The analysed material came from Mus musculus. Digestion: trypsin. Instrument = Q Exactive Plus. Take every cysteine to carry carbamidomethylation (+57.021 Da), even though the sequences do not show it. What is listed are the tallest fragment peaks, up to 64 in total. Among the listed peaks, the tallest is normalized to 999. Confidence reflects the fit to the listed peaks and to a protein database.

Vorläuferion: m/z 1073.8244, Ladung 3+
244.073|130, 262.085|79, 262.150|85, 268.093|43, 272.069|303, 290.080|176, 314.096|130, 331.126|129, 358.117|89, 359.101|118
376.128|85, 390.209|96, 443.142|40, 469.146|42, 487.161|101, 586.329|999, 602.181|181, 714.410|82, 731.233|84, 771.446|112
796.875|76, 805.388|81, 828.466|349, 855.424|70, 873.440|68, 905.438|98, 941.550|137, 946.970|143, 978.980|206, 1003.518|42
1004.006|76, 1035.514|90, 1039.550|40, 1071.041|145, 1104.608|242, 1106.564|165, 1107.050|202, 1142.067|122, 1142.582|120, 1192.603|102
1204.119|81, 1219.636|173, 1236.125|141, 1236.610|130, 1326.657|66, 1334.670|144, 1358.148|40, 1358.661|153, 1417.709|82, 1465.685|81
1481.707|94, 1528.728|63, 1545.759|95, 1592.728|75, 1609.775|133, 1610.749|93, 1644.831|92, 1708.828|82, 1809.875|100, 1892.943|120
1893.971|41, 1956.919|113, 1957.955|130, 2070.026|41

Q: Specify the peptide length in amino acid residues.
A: Residue count: 29.

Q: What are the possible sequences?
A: ECSQDESTAAAIFTVQM[Oxidation]DDYLGGKPVQSR (secure)

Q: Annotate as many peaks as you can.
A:
- 262.085: a2
- 262.150: y2
- 272.069: b2-H2O
- 290.080: b2
- 331.126: SQD internal
- 358.117: CSQ-H2O internal
- 359.101: b3-H2O
- 376.128: CSQ internal
- 390.209: y3
- 487.161: b4-H2O
- 586.329: y5
- 602.181: b5-H2O
- 731.233: b6-H2O
- 771.446: y7
- 796.875: y14-NH3++
- 805.388: y14++
- 828.466: y8
- 873.440: y16-CH4SO++
- 905.438: y16++
- 941.550: y9
- 946.970: y17-CH4SO++
- 978.980: y17++
- 1003.518: y18-CH4SO++
- 1035.514: y18++
- 1071.041: y19++
- 1104.608: y10
- 1106.564: y20++
- 1142.067: y21++
- 1192.603: y22++
- 1204.119: y23-CH4SO++
- 1219.636: y11
- 1236.125: y23++
- 1334.670: y12
- 1358.148: y25++
- 1417.709: y13-CH4SO
- 1465.685: y27++
- 1481.707: y13
- 1545.759: y14-CH4SO
- 1592.728: y14-NH3
- 1609.775: y14
- 1644.831: y15-CH4SO
- 1708.828: y15
- 1809.875: y16
- 1892.943: y17-CH4SO
- 1956.919: y17
- 2070.026: y18

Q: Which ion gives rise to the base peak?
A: Identity of m/z 586.329: y5 - the last 5 residues (PVQSR), charge 1+.